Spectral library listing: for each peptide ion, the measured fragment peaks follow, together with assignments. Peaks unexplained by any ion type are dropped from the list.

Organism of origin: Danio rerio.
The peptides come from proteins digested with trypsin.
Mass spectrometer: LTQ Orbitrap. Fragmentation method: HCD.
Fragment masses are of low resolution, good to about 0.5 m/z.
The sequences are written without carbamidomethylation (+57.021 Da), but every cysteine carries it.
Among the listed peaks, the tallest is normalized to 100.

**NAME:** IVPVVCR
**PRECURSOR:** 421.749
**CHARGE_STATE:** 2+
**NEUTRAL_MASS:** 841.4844
Peak m/z         rel. int. [%]    Ion
175.08           60               y1
185.14           100              a2
212.97           16               b2
315.89           32               y5^2+
335.05           25               y2
434.12           98               y3
435.16           24               y3 iso1
533.19           90               y4
534.26           26               y4 iso1
630.27           94               y5
$$$$
Certainty: 99%